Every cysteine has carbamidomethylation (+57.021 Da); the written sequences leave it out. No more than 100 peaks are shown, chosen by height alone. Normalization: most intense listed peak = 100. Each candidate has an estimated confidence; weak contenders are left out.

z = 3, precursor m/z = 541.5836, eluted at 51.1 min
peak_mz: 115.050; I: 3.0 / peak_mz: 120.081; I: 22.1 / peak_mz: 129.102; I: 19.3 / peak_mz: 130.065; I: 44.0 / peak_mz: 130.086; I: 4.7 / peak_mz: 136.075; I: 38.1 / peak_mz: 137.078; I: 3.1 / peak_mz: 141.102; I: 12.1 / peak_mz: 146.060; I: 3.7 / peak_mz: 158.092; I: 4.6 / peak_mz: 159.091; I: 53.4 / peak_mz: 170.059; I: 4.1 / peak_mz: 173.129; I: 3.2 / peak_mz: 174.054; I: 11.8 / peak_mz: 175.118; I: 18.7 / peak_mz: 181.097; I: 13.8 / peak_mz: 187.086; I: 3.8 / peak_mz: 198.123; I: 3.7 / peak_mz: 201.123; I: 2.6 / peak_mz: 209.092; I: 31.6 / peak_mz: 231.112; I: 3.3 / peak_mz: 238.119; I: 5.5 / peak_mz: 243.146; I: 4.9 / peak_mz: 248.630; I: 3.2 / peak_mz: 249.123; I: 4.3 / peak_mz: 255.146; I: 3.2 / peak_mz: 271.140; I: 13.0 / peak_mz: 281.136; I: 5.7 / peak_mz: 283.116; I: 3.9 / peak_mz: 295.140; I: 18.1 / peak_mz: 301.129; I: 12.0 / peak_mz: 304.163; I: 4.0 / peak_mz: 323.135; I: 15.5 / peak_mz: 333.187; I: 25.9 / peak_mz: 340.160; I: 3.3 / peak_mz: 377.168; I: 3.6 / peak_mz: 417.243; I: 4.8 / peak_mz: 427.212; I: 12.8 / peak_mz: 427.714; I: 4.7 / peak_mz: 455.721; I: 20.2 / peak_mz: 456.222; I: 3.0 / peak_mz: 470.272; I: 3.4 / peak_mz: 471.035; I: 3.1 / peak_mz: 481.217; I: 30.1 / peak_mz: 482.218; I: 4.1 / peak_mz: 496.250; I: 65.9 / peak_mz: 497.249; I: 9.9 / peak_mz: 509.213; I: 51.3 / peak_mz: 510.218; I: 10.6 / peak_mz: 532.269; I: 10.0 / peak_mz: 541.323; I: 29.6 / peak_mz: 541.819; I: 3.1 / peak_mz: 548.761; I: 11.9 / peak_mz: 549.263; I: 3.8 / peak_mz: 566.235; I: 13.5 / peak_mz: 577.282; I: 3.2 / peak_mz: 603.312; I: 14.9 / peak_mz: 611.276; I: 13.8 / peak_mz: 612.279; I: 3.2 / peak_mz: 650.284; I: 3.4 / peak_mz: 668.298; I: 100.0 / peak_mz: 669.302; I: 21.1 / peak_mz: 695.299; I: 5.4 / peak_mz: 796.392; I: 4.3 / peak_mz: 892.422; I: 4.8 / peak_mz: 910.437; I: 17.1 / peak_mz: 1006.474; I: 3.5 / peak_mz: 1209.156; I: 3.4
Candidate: EPGGWWK[GG]GDYGTR 99%
Calculated mass: 1621.7274 Da; Precursor mass error: +1.0 ppm; Share of listed intensity explained: 59%; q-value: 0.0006; Protein match: 1-phosphatidylinositol 4,5-bisphosphate phosphodiesterase gamma-2 (Plcg2, Q8CIH5); Location: 802-814; Species: Mus musculus; Precursor neutral mass: 1621.729 Da; Stretches of unproven order: E1-W5, G11-T12
Assigned peaks: {"115.050": "int. GG", "136.075": "Y immonium", "137.078": "Y immonium 13C", "158.092": "y1-NH3", "159.091": "W immonium", "175.118": "y1", "209.092": "b2-H2O", "248.630": "y4++", "301.129": "int. GGW", "323.135": "b4-H2O", "333.187": "y3", "455.721": "y7++", "456.222": "y7++ 13C", "496.250": "y4", "497.249": "y4 13C", "509.213": "b5-H2O", "510.218": "b5-H2O 13C", "548.761": "y8++", "549.263": "y8++ 13C", "611.276": "y5", "612.279": "y5 13C", "650.284": "y6-H2O", "668.298": "y6", "669.302": "y6 13C", "892.422": "y7-H2O", "910.437": "y7"}

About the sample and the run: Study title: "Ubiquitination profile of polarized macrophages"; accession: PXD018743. The sample was taken from Mus musculus. Sample conditions: material: macrophages; treatment: interleukin-4; extract: K-ε-GG ubiquitin remnant peptide enrichment. Protease: trypsin. The mass spectrometer used was Q Exactive, with HCD as the fragmentation method.